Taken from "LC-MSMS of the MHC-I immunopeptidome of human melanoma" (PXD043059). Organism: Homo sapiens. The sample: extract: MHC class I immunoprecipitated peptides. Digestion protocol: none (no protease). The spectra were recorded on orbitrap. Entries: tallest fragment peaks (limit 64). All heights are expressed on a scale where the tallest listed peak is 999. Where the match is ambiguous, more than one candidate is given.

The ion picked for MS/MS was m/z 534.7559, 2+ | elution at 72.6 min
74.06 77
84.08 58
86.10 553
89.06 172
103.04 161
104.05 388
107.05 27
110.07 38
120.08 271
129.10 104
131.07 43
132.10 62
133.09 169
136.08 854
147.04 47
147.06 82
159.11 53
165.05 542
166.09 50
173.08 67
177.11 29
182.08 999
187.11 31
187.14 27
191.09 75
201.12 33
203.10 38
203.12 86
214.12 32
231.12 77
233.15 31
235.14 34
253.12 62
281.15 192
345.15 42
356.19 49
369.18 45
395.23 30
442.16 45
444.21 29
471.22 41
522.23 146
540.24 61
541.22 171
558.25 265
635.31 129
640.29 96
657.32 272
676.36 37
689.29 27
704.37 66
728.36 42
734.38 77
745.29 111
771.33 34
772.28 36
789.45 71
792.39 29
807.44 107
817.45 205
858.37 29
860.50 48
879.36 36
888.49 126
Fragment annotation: 182.08 [y(1) +Y]; 281.15 [y(2) +V]; 187.11 [b(2) +VS]; 444.21 [b(5) +DAA]; 558.25 [b(6) +N]; 657.32 [b(7) +V]; 540.24 [b(6)-H2O]; 541.22 [b(6)-NH3]; 640.29 [b(7)-NH3]; 771.33 [b(8)-NH3]; 159.11 [a(2)]; 203.12 [int(VM-CO)]; 214.12 [int(NV)]; 231.12 [int(VM)]; 356.19 [int(AANV)]; 104.05 [M immonium]; 136.08 [Y immonium]
Suggested sequence: VSDAANVMVY
Certainty: 0.99
PTMs: none; Precursor mass error: +1.4 ppm; Backbone bonds with an ion: 6 of 9; Protein match: Lysine-specific demethylase 3A (KDM3A, Q9Y4C1); Organism: Homo sapiens; Neutral mass: 1067.497 Da; Order taken from the database: V1-S2, D3-A5